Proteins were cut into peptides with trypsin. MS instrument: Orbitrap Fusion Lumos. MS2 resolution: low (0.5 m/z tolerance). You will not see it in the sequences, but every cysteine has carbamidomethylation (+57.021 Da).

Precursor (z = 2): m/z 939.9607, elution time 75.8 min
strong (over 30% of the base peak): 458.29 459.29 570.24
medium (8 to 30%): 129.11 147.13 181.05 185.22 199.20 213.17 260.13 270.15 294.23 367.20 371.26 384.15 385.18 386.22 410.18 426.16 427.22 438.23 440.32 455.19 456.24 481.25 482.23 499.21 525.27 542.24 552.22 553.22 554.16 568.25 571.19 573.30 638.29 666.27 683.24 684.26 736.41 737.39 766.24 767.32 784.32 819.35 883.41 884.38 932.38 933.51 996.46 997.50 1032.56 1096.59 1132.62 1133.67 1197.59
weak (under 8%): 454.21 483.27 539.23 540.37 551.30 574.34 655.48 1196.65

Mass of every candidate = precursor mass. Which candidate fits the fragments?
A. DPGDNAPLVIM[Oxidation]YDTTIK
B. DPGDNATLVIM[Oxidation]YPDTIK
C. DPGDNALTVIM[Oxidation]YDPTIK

C, that is, DPGDNALTVIM[Oxidation]YDPTIK.

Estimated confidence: high, 99%
What each peak is: 129.11 y1-H2O | 147.13 y1 | 213.17 b2 | 260.13 y2 | 270.15 b3 | 367.20 b4-H2O | 385.18 b4 | 440.32 y4-H2O | 458.29 y4 | 481.25 b5-H2O | 482.23 b5-NH3 | 499.21 b5 | 539.23 y9-H2O 2+ | 542.24 a6 | 552.22 b6-H2O | 553.22 b6-NH3 | 554.16 b6-NH3 iso1 | 570.24 b6 | 571.19 b6 iso1 | 573.30 y5 | 574.34 y5 iso1 | 666.27 b7-NH3 | 683.24 b7 | 684.26 b7 iso1 | 736.41 y6 | 766.24 b8-H2O | 767.32 b8-NH3 | 784.32 b8 | 883.41 y7 or b9 | 996.46 y8 or b10 | 1196.65 y10